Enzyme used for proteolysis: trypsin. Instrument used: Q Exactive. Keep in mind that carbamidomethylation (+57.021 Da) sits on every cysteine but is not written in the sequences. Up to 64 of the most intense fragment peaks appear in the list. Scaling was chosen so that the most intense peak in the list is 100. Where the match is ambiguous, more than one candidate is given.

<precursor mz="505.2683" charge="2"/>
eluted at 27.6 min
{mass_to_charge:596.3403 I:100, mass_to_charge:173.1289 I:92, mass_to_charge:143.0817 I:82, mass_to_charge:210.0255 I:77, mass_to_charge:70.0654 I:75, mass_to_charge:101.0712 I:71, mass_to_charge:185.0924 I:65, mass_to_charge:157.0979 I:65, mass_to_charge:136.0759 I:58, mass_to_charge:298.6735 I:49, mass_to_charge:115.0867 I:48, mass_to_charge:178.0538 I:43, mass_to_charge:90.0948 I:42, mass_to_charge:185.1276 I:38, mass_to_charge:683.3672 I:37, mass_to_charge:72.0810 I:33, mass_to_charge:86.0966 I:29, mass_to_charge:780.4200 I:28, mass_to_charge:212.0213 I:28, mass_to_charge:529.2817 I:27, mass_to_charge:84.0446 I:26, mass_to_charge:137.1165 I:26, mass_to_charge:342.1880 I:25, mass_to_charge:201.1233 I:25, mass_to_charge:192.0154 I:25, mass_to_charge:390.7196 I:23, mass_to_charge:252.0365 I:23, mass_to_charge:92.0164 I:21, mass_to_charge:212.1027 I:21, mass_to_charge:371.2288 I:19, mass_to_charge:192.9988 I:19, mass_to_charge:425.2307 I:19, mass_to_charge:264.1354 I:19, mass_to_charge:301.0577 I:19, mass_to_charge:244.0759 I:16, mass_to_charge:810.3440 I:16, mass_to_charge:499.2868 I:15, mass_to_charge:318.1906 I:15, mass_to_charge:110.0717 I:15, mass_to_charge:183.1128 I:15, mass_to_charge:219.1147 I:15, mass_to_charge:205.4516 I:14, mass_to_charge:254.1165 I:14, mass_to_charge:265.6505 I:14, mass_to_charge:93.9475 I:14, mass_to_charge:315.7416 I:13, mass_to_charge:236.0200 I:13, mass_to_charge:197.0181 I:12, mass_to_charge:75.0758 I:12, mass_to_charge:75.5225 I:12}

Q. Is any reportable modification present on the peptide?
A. Yes. What should be reported: a heavy SILAC label on R10.

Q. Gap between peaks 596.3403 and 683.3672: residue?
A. Here the gap is 87.0269, a match for serine (S) with its residue mass of 87.0320.

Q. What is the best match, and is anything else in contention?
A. AASPSPQSVR(+10)
Confidence: 99%
Could also be: nothing close

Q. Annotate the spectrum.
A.
y5 596.3403
b2 143.0817
P immonium 70.0654
Q immonium 101.0712
y5(2+) 298.6735
a2 115.0867
y1 185.1276
y6 683.3672
V immonium 72.0810
y7 780.4200
Q-17 immonium 84.0446
y6(2+) 342.1880
y7(2+) 390.7196
b3-18 212.1027
y3 371.2288
y8-18(2+) 425.2307
y4 499.2868

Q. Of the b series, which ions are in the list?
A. b2.

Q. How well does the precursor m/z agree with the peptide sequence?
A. Since the calculated m/z is 505.2687, the error works out to -0.7 ppm.

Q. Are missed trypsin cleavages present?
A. Missed cleavages: none.

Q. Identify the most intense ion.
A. m/z: 596.3403 | Ion: y5 | Description: the last 5 residues (PQSVR), charge 1+